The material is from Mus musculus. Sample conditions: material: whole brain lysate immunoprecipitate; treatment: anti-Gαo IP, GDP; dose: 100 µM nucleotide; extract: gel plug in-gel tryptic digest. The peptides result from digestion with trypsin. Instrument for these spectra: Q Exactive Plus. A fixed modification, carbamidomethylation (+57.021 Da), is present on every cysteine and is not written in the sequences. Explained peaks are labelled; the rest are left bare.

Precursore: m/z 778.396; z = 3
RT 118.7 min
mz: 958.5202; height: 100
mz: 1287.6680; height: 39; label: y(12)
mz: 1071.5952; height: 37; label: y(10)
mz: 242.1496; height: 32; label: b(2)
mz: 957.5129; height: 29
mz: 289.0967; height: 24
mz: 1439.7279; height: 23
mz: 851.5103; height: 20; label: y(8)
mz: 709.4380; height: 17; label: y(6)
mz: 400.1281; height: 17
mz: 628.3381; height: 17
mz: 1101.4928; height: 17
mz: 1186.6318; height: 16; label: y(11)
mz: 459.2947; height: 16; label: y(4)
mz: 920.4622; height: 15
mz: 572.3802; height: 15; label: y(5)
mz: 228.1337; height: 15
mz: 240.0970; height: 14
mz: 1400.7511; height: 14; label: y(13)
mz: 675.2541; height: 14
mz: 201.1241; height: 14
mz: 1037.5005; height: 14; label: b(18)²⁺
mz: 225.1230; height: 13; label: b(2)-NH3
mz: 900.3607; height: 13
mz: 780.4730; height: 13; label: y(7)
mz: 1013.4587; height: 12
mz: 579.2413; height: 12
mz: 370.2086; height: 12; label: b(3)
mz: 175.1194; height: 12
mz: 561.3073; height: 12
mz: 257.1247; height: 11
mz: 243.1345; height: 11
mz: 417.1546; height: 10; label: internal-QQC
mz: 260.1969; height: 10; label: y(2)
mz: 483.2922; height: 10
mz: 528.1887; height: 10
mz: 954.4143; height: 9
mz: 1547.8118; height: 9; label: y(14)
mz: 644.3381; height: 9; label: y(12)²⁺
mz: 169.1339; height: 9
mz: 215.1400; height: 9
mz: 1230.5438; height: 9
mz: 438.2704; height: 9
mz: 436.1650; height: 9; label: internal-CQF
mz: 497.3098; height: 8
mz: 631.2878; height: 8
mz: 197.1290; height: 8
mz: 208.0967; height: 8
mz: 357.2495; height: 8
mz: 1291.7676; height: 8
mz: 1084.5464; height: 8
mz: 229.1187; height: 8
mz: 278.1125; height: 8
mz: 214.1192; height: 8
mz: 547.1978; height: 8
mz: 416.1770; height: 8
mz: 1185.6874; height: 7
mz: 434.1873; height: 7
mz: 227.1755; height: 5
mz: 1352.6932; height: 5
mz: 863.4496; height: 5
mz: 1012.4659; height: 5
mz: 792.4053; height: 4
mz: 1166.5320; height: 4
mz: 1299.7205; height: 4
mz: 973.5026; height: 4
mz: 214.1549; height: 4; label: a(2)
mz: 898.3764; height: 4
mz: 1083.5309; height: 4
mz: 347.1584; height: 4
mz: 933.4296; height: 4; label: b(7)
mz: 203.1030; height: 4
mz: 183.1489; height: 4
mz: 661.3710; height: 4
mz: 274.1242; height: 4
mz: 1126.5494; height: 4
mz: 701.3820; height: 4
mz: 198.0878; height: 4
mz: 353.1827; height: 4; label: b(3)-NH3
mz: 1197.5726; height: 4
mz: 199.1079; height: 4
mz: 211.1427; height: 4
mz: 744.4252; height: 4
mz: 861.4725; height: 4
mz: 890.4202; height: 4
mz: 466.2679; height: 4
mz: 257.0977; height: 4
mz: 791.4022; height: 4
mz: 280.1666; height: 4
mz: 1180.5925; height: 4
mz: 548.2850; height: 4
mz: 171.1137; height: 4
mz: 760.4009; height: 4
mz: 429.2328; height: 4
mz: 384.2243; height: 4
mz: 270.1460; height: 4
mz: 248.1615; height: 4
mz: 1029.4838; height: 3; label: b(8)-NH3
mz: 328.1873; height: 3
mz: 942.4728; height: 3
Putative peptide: LQQQCQFITDGYAAHLAQLK 0.99
PTMs: only the fixed ones
Matched intensity: 31%
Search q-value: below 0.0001
Protein match: Membrane-associated phosphatidylinositol transfer protein 2 (Pitpnm2, Q6ZPQ6)